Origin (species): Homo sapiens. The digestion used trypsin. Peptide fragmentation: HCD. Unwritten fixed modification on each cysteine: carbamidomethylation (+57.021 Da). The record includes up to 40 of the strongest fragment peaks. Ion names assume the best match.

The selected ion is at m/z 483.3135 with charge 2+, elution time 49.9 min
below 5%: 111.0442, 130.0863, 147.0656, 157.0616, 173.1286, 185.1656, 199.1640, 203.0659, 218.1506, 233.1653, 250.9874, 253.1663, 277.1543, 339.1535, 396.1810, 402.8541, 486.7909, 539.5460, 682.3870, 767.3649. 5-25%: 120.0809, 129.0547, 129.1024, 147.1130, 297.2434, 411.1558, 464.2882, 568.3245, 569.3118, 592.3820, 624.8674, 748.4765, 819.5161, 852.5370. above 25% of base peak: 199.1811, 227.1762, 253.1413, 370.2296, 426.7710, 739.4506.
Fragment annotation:
- 147.1130: y1
- 218.1506: y2
- 464.2882: y4
- 592.3820: y5
- 739.4506: y6
- 370.2296: y6++
- 852.5370: y7
- 426.7710: y7++
- 227.1762: b2
- 748.4765: b6
- 819.5161: b7
- 129.1024: y1-H2O
- 130.0863: y1-NH3
- 199.1811: a2
- 120.0809: immonium F
Matches: {"LLFKFVAK": "very high"}
Modifications: none
Chemical formula: C50H80N10O9
Calculated mass: 964.6110 Da
Precursor error: +1.5 ppm
Bonds covered: 6 of 7
Source protein: Trafficking protein particle complex subunit 11 (TRAPPC11, Q7Z392)
Residues the ladder does not order: F5-V6